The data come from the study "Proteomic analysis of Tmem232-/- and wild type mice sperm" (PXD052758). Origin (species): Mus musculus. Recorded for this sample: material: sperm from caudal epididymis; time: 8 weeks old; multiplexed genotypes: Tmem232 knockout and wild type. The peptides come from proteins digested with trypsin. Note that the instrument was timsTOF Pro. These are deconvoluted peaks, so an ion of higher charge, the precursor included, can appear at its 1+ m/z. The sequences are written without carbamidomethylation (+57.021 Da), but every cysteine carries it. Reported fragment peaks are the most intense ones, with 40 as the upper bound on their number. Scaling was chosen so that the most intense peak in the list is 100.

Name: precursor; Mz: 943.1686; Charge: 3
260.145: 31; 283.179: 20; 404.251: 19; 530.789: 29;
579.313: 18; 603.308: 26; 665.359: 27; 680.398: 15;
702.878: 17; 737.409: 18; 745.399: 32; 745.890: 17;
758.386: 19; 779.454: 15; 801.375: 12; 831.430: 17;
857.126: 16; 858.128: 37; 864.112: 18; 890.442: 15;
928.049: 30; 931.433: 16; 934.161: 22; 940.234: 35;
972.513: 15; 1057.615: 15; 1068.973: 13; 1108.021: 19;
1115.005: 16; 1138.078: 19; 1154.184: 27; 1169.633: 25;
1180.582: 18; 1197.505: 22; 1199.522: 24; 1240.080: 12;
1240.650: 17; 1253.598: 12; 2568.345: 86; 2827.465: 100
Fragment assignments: y4 (404.251) | y6 (680.398) | y7 (779.454) | y10 (1169.633) | y11 (1240.650) | y24 (2568.345) | b2 (260.145) | b11-NH3²⁺ (579.313)
Rank 1: MKPPPKPAEPTGAWVADQFVLYLGSK (60%)
Observed mass: 2826.484 Da